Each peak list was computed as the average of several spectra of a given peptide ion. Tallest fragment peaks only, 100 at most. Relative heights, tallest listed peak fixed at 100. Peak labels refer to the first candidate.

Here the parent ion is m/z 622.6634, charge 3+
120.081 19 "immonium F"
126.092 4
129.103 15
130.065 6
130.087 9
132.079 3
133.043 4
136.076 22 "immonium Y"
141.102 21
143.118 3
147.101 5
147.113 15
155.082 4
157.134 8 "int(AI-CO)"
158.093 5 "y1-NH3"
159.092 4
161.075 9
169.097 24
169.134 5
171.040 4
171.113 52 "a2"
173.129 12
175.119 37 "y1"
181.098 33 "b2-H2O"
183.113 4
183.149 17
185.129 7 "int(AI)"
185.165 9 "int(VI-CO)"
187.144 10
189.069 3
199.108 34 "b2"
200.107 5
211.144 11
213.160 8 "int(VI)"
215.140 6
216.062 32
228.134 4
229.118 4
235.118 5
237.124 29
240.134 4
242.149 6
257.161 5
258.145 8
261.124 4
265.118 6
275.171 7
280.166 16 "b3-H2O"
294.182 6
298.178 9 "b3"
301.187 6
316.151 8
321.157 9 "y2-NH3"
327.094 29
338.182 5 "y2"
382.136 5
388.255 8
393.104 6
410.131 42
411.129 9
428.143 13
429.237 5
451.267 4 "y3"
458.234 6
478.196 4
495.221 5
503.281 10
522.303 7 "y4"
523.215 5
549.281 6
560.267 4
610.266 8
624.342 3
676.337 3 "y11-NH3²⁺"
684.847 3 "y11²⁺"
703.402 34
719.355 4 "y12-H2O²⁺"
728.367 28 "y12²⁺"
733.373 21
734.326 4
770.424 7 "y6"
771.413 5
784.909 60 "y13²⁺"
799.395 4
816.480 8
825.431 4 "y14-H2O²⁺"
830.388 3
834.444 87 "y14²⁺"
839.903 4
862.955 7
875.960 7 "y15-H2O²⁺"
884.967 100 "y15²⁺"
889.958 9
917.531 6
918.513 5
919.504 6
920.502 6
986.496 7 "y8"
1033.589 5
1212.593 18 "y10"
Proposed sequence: PTVISRPESEFTAIYR - high, 99%
Molecular formula: C84H132N22O26 | Cleavages seen: 12 of 15 | Source protein: Iron-sulfur cluster carrier protein (mrp, P0AF08) | Protein positions: 328-343

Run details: The sample is from Escherichia coli. Which fragmentation method? HCD.